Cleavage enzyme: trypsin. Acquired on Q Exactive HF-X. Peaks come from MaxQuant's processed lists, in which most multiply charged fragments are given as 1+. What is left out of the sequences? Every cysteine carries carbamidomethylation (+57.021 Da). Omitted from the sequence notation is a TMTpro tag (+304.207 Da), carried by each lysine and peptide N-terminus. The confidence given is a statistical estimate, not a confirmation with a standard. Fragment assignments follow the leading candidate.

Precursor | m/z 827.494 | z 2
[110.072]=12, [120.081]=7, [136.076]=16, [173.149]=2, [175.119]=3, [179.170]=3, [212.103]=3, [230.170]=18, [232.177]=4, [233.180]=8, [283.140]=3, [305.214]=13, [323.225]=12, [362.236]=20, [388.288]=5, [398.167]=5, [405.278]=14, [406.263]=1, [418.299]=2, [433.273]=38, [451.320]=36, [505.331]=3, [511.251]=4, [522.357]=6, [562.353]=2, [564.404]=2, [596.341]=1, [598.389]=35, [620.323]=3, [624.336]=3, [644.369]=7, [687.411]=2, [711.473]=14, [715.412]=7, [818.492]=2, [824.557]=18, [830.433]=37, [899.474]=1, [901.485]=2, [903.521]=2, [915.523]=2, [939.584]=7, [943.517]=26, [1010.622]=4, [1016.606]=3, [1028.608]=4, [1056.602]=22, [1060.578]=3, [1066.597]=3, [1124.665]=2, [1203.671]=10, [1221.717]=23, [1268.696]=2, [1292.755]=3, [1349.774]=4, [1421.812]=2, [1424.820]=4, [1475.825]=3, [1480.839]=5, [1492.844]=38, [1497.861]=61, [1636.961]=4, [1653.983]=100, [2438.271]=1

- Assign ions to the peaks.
  y1 +K (451.32), y2 +F (598.39), y3 +I (711.47), y4 +L (824.56), y5 +D (939.58), y6 +A (1010.62), y7 +N (1124.67), y8 +P (1221.72), y9 +A (1292.76), b1 +G (362.24), b2 +A (433.27), b4 +PN (644.37), b5 +A (715.41), b6 +D (830.43), b7 +L (943.52), b8 +I (1056.60), b9 +F (1203.67), a2 (405.28), a5 (687.41), a7 (915.52), a8 (1028.61), p-H2O++ (818.49), p (1653.98), internal-PN (212.10), internal-APN (283.14), internal-PNAD (398.17), internal-PNADL (511.25), internal-PNADLI (624.34), imm(F) (120.08), whole tag (305.21)

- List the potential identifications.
  GAPNADLIFK
Estimated confidence: high, 99%